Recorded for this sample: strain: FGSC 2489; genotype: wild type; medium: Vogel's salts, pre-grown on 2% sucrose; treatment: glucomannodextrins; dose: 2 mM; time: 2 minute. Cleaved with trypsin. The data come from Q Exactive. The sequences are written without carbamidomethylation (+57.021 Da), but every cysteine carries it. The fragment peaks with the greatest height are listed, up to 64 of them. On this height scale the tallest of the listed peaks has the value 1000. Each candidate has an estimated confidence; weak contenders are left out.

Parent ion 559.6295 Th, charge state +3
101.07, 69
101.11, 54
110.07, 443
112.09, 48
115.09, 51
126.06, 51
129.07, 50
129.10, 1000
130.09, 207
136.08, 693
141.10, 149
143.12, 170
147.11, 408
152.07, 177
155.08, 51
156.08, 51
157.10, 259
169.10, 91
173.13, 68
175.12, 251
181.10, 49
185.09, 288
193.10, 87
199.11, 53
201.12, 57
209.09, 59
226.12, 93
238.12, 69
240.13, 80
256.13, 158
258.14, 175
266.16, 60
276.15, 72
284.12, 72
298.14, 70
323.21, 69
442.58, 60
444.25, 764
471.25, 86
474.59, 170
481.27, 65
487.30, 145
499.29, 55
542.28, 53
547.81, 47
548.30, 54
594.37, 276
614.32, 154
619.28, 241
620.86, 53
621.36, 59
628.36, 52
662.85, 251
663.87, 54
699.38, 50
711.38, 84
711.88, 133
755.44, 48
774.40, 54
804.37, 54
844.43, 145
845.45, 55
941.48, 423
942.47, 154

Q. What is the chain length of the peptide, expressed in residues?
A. Its length is 16 residues.

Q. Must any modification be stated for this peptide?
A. No, none to report.

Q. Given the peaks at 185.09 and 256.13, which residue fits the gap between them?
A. The two peaks differ by 71.04; this matches alanine (A), residue mass 71.04.

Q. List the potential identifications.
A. SPAPPGTKPPKPESMR [confident, 99%]

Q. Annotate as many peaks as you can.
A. 175.12 [y1] | 619.28 [y5] | 844.43 [y7] | 941.48 [y8] | 471.25 [y8^2] | 614.32 [y11^2] | 662.85 [y12^2] | 711.38 [y13^2] | 474.59 [y13^3] | 185.09 [b2] | 256.13 [b3] | 238.12 [b3-H2O] | 157.10 [a2] | 323.21 [internal KPP] | 101.11 [imm(K)] | 112.09 [imm(R-NH3)] | 711.88 [y13^2 iso1]